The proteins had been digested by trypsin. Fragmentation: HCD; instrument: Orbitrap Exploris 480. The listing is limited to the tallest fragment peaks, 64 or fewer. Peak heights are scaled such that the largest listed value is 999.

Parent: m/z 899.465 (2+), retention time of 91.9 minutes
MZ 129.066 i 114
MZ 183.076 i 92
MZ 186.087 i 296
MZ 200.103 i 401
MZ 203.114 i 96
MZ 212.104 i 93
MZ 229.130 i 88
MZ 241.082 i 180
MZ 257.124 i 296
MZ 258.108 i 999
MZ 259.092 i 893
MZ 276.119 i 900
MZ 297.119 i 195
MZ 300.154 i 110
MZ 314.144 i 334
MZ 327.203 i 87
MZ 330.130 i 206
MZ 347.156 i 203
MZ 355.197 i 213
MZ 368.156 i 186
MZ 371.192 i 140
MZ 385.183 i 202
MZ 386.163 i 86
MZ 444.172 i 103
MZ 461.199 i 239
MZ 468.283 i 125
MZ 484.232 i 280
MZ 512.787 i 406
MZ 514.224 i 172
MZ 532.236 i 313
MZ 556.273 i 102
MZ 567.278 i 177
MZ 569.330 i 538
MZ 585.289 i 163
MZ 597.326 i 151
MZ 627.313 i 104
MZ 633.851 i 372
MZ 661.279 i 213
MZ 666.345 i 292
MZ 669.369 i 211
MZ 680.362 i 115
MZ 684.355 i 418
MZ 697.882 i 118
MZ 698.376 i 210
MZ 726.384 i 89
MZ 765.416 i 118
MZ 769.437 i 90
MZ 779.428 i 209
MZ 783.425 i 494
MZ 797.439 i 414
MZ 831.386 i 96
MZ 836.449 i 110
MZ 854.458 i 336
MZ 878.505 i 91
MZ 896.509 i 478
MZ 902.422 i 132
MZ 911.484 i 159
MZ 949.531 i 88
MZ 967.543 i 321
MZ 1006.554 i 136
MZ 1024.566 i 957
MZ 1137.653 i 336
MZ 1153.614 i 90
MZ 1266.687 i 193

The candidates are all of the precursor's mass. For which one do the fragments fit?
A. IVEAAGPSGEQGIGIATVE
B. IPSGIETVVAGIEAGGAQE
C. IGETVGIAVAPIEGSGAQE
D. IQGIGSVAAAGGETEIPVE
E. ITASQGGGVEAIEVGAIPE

B
Per candidate, the matched b and y ions number 0 for A, 17 for B, 3 for C, 1 for D and 0 for E.

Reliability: 0.99
What each peak is: 129.066 is internal-AG, 186.087 is internal-AGG, 200.103 is internal-AQ, 257.124 is internal-GAQ, 258.108 is y2-18, 259.092 is y2-17, 276.119 is y2, 300.154 is internal-GIE, 314.144 is internal-GGAQ, 327.203 is a4, 330.130 is y3-17, 347.156 is y3, 355.197 is b4, 371.192 is internal-AGIE, 386.163 is y4-18, 444.172 is y5-17, 461.199 is y5, 468.283 is b5, 514.224 is y6-18, 532.236 is y6, 569.330 is a6, 585.289 is internal-PSGIET, 597.326 is b6, 661.279 is y7, 680.362 is b7-18, 698.376 is b7, 779.428 is b8-18, 797.439 is b8, 831.386 is y9, 878.505 is b9-18, 896.509 is b9, 902.422 is y10, 949.531 is b10-18, 967.543 is b10, 1006.554 is b11-18, 1024.566 is b11, 1137.653 is b12, 1266.687 is b13